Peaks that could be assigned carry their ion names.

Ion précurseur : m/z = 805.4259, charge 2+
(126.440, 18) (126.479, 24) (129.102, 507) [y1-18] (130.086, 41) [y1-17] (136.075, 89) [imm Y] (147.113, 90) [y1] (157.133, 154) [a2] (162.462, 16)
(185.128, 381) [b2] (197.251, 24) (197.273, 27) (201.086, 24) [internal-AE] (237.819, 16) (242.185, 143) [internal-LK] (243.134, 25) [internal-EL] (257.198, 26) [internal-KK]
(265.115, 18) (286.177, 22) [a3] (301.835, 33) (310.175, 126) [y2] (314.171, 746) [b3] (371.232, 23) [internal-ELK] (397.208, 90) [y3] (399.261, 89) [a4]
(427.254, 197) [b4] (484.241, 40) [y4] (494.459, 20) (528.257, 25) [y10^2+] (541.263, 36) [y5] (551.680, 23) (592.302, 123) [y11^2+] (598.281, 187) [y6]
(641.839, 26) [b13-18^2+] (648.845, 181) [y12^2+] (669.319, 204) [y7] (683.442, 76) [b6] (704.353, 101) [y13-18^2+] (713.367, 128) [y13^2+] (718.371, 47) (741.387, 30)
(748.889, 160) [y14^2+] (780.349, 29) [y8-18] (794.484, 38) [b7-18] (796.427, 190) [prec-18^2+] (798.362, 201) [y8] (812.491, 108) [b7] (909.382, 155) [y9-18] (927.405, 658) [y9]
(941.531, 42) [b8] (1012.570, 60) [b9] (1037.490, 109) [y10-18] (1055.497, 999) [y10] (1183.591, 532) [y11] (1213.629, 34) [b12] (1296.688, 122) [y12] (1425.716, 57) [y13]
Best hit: LAELKKEEAGGSSYK [0.99]
Mods: none | Mass error: +0.8 ppm | Explained intensity: 96% | Cleavages seen: 14 of 14 | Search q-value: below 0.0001 | From protein: RRM domain-containing protein (SMACR_00702, A0A8S8ZWS9) | Residues: 213-227

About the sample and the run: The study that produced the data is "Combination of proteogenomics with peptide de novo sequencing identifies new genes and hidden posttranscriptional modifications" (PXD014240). The sample material stems from Sordaria macrospora. Recorded for this sample: strain: R19027 (wild type); genotype: wild type; genome: PRJNA391581; material: mycelium; time: 7 days; medium: BMM liquid medium; method: trypsin digestion, pH 8. Digestion of the proteins employed trypsin.